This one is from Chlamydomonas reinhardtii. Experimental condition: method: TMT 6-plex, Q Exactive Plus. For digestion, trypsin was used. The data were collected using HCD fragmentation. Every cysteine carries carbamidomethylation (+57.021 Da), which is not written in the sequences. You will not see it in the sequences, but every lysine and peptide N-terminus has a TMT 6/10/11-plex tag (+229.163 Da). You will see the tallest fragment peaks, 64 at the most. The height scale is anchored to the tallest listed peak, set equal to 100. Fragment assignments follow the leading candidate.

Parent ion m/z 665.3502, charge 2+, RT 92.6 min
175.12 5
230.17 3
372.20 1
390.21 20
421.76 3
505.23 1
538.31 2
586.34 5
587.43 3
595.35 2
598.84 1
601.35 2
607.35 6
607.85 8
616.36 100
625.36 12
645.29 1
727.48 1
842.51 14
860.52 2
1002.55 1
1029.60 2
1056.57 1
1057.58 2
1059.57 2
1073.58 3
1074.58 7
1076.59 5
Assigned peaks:
  616.36 precursor-H3PO4^2+
  390.21 y4
  842.51 b4-H3PO4
  175.12 y1
  230.17 tag ion
  587.43 b1
  421.76 b4-H3PO4^2+
  645.29 y7-H3PO4
  727.48 b3-H3PO4
  372.20 y4-H2O
  505.23 y5
Call: KAS(ph)DSGAR, probability 99%
Modified residues: phosphorylation on S3; Calculated monoisotopic mass: 1328.6855 Da; Precursor error: +0.2 ppm; Matched intensity: 71%; Cleavages seen: 4 of 7; Species: Chlamydomonas reinhardtii; Neutral mass: 1328.686 Da; Order not fixed by the main ion series: A2-S3, S5-A7